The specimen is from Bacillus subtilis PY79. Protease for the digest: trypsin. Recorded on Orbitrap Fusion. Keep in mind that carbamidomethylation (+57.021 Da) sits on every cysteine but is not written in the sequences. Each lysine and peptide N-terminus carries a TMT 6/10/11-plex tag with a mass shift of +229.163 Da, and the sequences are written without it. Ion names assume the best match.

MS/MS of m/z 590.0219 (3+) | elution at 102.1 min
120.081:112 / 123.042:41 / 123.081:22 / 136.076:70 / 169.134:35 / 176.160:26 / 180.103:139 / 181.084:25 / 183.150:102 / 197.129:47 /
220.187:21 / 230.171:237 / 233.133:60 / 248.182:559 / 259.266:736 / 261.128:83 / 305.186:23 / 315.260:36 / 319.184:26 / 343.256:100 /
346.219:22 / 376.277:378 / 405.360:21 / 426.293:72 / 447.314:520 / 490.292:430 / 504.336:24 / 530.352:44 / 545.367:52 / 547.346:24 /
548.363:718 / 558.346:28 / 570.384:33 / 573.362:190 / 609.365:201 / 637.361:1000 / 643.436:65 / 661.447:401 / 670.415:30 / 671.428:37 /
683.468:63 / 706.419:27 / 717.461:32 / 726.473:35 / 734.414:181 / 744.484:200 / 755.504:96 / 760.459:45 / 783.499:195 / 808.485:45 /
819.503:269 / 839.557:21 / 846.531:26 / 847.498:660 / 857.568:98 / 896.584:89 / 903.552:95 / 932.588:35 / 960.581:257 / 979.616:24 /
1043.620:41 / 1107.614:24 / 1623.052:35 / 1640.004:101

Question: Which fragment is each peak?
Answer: Imm-F at 120.081, tag ion at 230.171, int LM[Oxidation]-CO at 233.133, int LM[Oxidation] at 261.128, a1 at 315.260, b1 at 343.256, y1 at 376.277, b2-CH4SO at 426.293, y2 at 447.314, b2 at 490.292, y3-H2O at 530.352, y3 at 548.363, b3-CH4SO at 573.362, a3 at 609.365, b3 at 637.361, y4-H2O at 643.436, y4 at 661.447, b4-CH4SO at 670.415, a4 at 706.419, b4 at 734.414, y5-CH4SO at 744.484, b5-CH4SO at 783.499, y5 at 808.485, a5 at 819.503, b5 at 847.498, y6-CH4SO at 857.568, b6-CH4SO at 896.584, y6-H2O at 903.552, a6 at 932.588, b6 at 960.581, b7-CH4SO at 1043.620, b7 at 1107.614

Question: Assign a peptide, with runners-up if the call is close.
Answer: LM[Oxidation]FPILM[Oxidation]LTAK - 0.99

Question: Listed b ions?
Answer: b1, b2, b3, b4, b5, b6 and b7.

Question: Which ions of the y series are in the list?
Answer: y1, y2, y3, y4 and y5.

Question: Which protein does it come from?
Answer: Alkaline phosphatase synthesis transcriptional regulatory protein PhoP (phoP, P13792), residues 73 to 83.

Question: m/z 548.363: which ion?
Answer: The ion at m/z 548.363 is y3, corresponding to the last 3 residues (TAK), charge 1+.